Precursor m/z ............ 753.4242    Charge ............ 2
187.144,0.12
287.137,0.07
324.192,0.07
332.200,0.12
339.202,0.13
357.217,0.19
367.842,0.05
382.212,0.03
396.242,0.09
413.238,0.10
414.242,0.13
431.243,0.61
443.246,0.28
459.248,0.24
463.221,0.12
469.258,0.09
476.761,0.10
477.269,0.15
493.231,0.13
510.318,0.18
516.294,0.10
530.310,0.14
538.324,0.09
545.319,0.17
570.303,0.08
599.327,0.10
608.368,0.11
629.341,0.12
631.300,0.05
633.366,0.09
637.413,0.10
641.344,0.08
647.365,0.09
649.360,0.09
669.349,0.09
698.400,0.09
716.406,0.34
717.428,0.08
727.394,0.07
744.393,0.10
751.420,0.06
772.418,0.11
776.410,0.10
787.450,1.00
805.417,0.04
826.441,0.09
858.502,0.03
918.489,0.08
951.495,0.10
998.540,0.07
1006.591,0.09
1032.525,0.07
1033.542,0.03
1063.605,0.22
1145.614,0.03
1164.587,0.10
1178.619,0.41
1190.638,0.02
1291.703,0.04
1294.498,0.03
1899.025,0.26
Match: TILDLYASVVHFK (confident, 99%)
Mods: none; Chemical formula: C72H112N16O19; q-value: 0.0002; Species: Mus musculus; Residues whose order the peaks leave open: T1-I2, L5-Y6, S8-V9, H11-K13
What each peak is: a2+ (187.144), y3+ (431.243), b4+ (443.246), DLYA internal (463.221), y4+ (530.310), b5-H2O+ (538.324), y6-H2O+ (698.400), y6+ (716.406), b7-H2O+ (772.418), y7+ (787.450), y9+ (1063.605), y10+ (1178.619), y11+ (1291.703)

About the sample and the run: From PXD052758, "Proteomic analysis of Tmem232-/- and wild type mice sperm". Species: Mus musculus. Recorded for this sample: material: sperm from caudal epididymis; time: 8 weeks old; multiplexed genotypes: Tmem232 knockout and wild type. enzyme=trypsin. Source instrument: timsTOF Pro. Fragments with a clear isotope pattern were recalculated as singly charged ions.